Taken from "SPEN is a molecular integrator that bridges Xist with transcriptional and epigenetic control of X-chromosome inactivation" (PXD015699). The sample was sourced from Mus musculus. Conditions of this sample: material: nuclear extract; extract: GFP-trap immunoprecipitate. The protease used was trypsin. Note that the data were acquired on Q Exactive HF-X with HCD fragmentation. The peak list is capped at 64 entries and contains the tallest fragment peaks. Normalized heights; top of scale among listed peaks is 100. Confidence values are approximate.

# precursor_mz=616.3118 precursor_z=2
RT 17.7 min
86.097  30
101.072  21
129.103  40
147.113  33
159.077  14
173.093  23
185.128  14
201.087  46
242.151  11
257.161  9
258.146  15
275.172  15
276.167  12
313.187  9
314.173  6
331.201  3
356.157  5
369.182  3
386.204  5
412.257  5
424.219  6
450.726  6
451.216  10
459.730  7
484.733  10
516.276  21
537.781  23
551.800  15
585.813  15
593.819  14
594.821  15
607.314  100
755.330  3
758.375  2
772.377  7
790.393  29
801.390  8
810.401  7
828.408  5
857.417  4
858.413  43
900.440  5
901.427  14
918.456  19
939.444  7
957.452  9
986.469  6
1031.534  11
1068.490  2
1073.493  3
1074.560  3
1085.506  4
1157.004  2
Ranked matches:
1) EALQEKEEQK, 99%
PTMs: none; Elemental formula: C51H86N14O21; Theoretical neutral mass: 1230.6092 Da; Precursor error: -0.1 ppm; Matched intensity: 74%; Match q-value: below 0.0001; Source protein: Splicing factor 3B subunit 2 (Sf3b2, Q3UJB0); Location: 521-530; Organism: Mus musculus
Matched peaks:
86.097  30 "imm. L/I"
101.072  21 "imm. Q"
129.103  40 "y1-H2O"
147.113  33 "y1"
159.077  14 "?"
173.093  23 "a2"
185.128  14 "AL internal"
201.087  46 "b2"
242.151  11 "LQ internal"
257.161  9 "y2-H2O"
258.146  15 "y2-NH3"
275.172  15 "y2"
276.167  12 "?"
313.187  9 "ALQ internal"
314.173  6 "b3"
331.201  3 "?"
356.157  5 "?"
369.182  3 "?"
386.204  5 "y3-H2O"
412.257  5 "?"
424.219  6 "b4-H2O"
450.726  6 "y7-H2O++"
451.216  10 "y7-NH3++"
459.730  7 "y7++"
484.733  10 "?"
516.276  21 "y8++"
537.781  23 "?"
551.800  15 "y9++"
585.813  15 "?"
593.819  14 "?"
594.821  15 "?"
607.314  100 "p-H2O++"
755.330  3 "?"
758.375  2 "?"
772.377  7 "y6-H2O"
790.393  29 "y6"
801.390  8 "?"
810.401  7 "b7-H2O"
828.408  5 "b7"
857.417  4 "?"
858.413  43 "?"
900.440  5 "y7-H2O"
901.427  14 "y7-NH3"
918.456  19 "y7"
939.444  7 "b8-H2O"
957.452  9 "b8"
986.469  6 "?"
1031.534  11 "y8"
1068.490  2 "b9-NH3"
1073.493  3 "?"
1074.560  3 "?"
1085.506  4 "b9"
1157.004  2 "?"